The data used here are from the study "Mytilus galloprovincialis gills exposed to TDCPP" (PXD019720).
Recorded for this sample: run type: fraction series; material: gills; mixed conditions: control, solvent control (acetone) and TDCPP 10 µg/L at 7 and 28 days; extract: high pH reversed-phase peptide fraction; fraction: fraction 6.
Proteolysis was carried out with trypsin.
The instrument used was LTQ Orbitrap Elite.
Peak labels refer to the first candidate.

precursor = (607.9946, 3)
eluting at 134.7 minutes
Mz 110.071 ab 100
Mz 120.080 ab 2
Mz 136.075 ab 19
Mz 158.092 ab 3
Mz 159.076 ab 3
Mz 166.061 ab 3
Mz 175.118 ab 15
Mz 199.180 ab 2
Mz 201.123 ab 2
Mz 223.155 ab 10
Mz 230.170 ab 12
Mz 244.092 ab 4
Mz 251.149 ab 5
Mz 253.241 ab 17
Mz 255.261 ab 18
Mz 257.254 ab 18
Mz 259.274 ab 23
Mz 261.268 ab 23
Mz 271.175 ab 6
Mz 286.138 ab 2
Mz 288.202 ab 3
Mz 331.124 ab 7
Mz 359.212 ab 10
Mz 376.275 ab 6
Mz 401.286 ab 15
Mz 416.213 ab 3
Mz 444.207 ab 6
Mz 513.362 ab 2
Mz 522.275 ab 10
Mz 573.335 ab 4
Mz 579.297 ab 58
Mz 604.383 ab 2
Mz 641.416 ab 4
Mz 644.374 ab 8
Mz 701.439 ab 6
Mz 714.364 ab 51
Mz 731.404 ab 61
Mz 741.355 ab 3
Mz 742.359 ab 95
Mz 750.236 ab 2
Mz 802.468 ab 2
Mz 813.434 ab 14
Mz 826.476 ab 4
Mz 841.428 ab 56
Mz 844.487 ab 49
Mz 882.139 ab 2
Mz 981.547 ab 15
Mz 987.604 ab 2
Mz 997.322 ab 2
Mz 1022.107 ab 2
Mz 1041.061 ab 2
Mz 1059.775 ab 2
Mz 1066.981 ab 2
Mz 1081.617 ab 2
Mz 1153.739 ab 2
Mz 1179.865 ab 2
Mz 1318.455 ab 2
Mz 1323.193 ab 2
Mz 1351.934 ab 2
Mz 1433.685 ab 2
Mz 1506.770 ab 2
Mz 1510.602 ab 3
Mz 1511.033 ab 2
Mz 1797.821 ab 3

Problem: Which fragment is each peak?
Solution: imm. H at 110.07, b4 at 742.36, y7 at 731.40, b3 at 579.30, b5 at 841.43, a4 at 714.36, y8 at 844.49, imm. Y at 136.08, y3 at 401.29, y9 at 981.55, y1 at 175.12, a5 at 813.43, intact tag at 230.17, internal HL-CO at 223.16, b1 at 359.21, b2 at 522.28, y6 at 644.37, internal SAGD at 331.12, y2-NH3 at 271.18, internal HL at 251.15, y5 at 573.34, y8-H2O at 826.48, internal AGD at 244.09, y1-NH3 at 158.09, internal SA at 159.08, y2 at 288.20, internal LS at 201.12, internal GDL at 286.14

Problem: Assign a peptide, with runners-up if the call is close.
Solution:
- [TMT6plex]-EYGYVHLSAGDLLR - 99%

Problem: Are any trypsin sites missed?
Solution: Zero missed sites.

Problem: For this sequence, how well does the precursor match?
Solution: Since the calculated m/z is 607.9947, the error works out to -0.2 ppm.

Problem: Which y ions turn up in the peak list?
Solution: y1, y2, y3, y5, y6, y7, y8 and y9.

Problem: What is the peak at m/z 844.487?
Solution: The identity of the m/z 844.487 peak is y8: the last 8 residues (LSAGDLLR), charge 1+.